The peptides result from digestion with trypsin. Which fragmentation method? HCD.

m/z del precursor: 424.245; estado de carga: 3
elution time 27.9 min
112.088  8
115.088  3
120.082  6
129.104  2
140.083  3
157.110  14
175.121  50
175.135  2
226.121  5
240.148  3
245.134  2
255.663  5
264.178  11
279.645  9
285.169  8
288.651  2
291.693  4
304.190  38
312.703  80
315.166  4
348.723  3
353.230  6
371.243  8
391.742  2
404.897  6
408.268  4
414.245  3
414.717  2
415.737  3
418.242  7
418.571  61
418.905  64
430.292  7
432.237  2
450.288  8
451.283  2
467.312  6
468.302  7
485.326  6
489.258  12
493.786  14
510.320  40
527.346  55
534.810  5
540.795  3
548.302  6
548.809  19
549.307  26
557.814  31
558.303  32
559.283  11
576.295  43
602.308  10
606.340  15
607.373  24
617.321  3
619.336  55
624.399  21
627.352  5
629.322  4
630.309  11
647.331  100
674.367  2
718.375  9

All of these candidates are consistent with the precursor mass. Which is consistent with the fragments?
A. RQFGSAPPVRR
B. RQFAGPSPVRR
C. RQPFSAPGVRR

Candidate A. Matched b and y ions stand at 17 for A, 9 for B and 6 for C.

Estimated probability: 99%
Fragment ions: Imm-R-NH3 (112.088); Imm-F (120.082); y1-H2O (157.110); y1 (175.121); b4^2 (245.134); y4-NH3^2 (255.663); y4^2 (264.178); b5-H2O^2 (279.645); b2 (285.169); b5^2 (288.651); y5-NH3^2 (304.190); y5^2 (312.703); b6-H2O^2 (315.166); internal-PVR (353.230); y7^2 (391.742); p-H2O^3 (418.242); p-NH3^3 (418.571); p-NH3^3+i (418.905); y3 (430.292); b3 (432.237); internal-PPVR (450.288); b4 (489.258); y9^2 (493.786); y4-NH3 (510.320); y4 (527.346); a5 (548.302); b10^2 (548.809); b10^2+i (549.307); y10^2 (557.814); b5 (576.295); y5-NH3 (607.373); a6 (619.336); y5 (624.399); b6-H2O (629.322); b6-NH3 (630.309); b6 (647.331)